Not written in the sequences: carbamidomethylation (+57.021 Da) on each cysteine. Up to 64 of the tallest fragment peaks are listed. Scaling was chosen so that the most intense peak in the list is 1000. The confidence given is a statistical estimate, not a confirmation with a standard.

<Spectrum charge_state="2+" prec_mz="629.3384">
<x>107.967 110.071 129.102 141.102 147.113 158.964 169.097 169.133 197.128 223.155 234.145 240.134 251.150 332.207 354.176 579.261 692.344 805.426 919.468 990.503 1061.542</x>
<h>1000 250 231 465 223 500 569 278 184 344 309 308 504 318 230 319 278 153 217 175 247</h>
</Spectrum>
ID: VPAANILSQ[Deamidated]ESK, probability 95%
Mods: deamidation on Q9
Elemental formula: C54H92N14O20
Monoisotopic mass: 1256.6612 Da
Share of listed intensity explained: 44%
Protein: Isovaleryl-CoA dehydrogenase, mitochondrial (Ivd, P12007)
Residues: 261-272
Species: Rattus norvegicus
Neutral mass: 1256.662 Da
Residues whose order the peaks leave open: V1-P2, S8-E10
Fragment assignments: 579.261 y5; 234.145 y2; 240.134 int(PAA); 169.133 a2; 692.344 y6; 1061.542 y10; 129.102 y1-H2O; 354.176 int(PAAN); 147.113 y1; 919.468 y8; 197.128 b2; 990.503 y9; 805.426 y7

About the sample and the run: The sample originates from Rattus norvegicus. The sample: method: nanoLC-MS/MS, data-dependent acquisition, label-free. Cleaved with trypsin.